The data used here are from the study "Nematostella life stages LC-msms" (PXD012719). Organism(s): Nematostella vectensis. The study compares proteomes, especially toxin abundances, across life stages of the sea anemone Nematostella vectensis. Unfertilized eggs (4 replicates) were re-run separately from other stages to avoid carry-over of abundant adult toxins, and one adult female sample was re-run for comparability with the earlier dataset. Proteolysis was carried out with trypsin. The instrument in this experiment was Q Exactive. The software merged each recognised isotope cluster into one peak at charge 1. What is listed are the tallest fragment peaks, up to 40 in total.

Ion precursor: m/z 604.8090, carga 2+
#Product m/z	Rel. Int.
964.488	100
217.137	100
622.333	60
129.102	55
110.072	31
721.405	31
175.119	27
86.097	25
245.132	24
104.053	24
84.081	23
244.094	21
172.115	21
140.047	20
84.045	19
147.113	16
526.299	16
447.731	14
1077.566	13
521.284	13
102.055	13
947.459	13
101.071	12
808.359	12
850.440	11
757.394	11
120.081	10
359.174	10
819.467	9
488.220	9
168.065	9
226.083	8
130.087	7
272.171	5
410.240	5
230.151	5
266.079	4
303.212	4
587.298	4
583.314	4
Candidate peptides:
- MINEVTSMKR | 0.99
PTMs: none
Elemental formula: C49H89N15O16S2
Calculated monoisotopic mass: 1207.6053 Da
Cleavages seen: 8 of 9
Protein match: Peptidase M16 C-terminal domain-containing protein (NEMVEDRAFT_v1g246739, A7SQB7)
Position in protein: 706-715
Taxon: Nematostella vectensis
Termini: one end was not made by the enzyme
Order not fixed by the main ion series: S7-M8
Peak labels:
  84.045 E-H2O immonium
  84.081 K-NH3 immonium
  86.097 L/I immonium
  102.055 E immonium
  104.053 M immonium
  175.119 y1
  217.137 a2
  226.083 int NE-H2O
  244.094 int NE
  245.132 b2
  303.212 y2
  359.174 b3
  488.220 b4
  521.284 y4
  622.333 y5
  721.405 y6
  850.440 y7
  947.459 y8-NH3
  964.488 y8
  1077.566 y9